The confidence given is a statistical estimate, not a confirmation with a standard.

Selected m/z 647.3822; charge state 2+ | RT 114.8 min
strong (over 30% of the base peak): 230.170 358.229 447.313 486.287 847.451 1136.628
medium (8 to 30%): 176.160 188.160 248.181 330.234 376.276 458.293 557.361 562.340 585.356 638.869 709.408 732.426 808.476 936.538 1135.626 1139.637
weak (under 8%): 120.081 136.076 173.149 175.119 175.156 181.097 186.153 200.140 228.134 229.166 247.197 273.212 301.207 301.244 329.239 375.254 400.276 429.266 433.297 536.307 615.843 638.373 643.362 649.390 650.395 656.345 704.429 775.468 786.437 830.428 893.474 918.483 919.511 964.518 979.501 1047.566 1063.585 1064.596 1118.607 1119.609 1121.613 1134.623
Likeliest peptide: (+229.16)-QQVFDAK(+229.16)
Conf.: almost certain
Modified residues: a TMT 6/10/11-plex tag on the N-terminus and a TMT 6/10/11-plex tag on K7
Elemental formula: C53[13C]8H98N12[15N]2O16
Bonds covered: 6 of 6
Source protein: Tubulin beta chain (TUBB, P07437)
Residues: 291-297
Protein's organism: Homo sapiens
Measured neutral mass: 1292.750 Da
Order not fixed by the main ion series: none
What each peak is: 376.28 y1; 447.31 y2; 562.34 y3; 709.41 y4; 808.48 y5; 936.54 y6; 358.23 b1; 486.29 b2; 585.36 b3; 732.43 b4; 847.45 b5; 918.48 b6; 919.51 y6-NH3; 830.43 b5-NH3; 330.23 a1; 458.29 a2; 557.36 a3; 704.43 a4; 638.37 parent-H2O²⁺; 638.87 parent-NH3²⁺; 200.14 internal-QV-CO; 228.13 internal-QV; 120.08 imm(F); 230.17 cleaved tag

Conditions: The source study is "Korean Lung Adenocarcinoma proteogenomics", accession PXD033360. The sample comes from Homo sapiens. Recorded for this sample: material: lung tissue; clinical group: never-smoker lung adenocarcinoma without EGFR or ALK alteration; extract: tryptic peptides, high-pH reversed-phase fraction, global proteome; fraction: 21. The protease used was trypsin. Data were collected with HCD fragmentation on Q Exactive.